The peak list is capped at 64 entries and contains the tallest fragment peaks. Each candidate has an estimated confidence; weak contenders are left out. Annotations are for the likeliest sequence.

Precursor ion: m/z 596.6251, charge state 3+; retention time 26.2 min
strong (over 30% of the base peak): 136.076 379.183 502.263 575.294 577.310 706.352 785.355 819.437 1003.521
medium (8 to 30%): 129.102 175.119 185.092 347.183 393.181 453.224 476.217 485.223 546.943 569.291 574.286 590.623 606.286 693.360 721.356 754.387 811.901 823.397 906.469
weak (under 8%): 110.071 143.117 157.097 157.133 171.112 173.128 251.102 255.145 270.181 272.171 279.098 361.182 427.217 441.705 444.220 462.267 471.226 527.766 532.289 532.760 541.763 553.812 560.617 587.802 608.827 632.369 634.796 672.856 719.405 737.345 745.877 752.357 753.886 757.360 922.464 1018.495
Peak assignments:
* 175.12 = y1 +R
* 272.17 = y2 +P
* 577.31 = y5 +GFT
* 706.35 = y6 +E
* 819.44 = y7 +I
* 906.47 = y8 +S
* 1003.52 = y9 +P
* 502.26 = y9^2
* 785.36 = b6
* 393.18 = b6^2
* 441.71 = b7^2 +P
* 485.22 = b8^2 +S
* 541.76 = b9^2 +I
* 606.29 = b10^2 +E
* 634.80 = b11^2 +G
* 255.15 = y2-NH3
* 721.36 = b6-CH4SO
* 476.22 = b8-H2O^2
* 532.76 = b9-H2O^2
* 157.13 = a2
* 757.36 = a6
* 575.29 = parent-CH4SO^3
* 590.62 = parent-H2O^3
* 157.10 = PS-CO internal
* 185.09 = PS internal
* 427.22 = PSIE internal
* 110.07 = Imm-H
Peptide: ALRM[Oxidation]C[Carbamidomethyl]HPSIEGFTPR - 99%
Precursor error: -4.0 ppm
Measured neutral mass: 1786.853 Da
Residues the ladder does not order: A1-H6, F12-T13

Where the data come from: Sampled organism(s): Homo sapiens. Conditions of this sample: clinical group: histologically normal; time: adult; material: liver; extract: SDS-PAGE gel protein fractionation; method: gel fractionation, LTQ Orbitrap Velos; fraction: 11. Digest: trypsin. Acquired with HCD fragmentation.